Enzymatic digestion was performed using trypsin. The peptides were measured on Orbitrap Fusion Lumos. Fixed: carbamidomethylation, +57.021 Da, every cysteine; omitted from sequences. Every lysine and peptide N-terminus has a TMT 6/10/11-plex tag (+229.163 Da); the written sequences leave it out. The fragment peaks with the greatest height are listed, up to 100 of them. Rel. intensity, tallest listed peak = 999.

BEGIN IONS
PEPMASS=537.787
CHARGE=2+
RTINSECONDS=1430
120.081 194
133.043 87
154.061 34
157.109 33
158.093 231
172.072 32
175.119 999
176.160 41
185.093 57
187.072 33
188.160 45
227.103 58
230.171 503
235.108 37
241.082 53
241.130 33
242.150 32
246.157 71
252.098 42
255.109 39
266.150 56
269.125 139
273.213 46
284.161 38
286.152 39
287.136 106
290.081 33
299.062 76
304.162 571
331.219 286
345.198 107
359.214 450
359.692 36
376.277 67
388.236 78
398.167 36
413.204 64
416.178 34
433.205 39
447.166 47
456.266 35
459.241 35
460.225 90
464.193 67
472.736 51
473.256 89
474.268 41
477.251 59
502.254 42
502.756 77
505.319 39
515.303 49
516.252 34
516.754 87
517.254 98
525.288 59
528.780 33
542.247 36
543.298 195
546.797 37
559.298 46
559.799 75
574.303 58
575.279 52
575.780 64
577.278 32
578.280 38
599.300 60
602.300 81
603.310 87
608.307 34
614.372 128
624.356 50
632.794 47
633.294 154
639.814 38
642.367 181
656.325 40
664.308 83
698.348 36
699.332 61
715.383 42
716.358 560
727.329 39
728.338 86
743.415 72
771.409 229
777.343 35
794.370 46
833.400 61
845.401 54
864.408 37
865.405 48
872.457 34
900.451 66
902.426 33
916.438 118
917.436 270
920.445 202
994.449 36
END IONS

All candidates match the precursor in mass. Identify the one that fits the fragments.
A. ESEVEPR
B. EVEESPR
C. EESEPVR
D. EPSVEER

Answer D: EPSVEER.

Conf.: near certain
Matched peaks: 157.109 = y1-H2O; 158.093 = y1-NH3; 175.119 = y1; 185.093 = PS internal; 230.171 = whole tag; 266.150 = PSV-H2O internal; 284.161 = PSV internal; 286.152 = y2-H2O; 287.136 = y2-NH3; 304.162 = y2; 331.219 = a1; 359.214 = b1; 413.204 = PSVE internal; 416.178 = y3-NH3; 433.205 = y3; 456.266 = b2; 515.303 = a3; 525.288 = b3-H2O; 528.780 = parent-H2O++; 542.247 = PSVEE internal; 543.298 = b3; 614.372 = a4; 624.356 = b4-H2O; 642.367 = b4; 698.348 = y6-H2O; 699.332 = y6-NH3; 716.358 = y6; 743.415 = a5; 771.409 = b5; 872.457 = a6; 900.451 = b6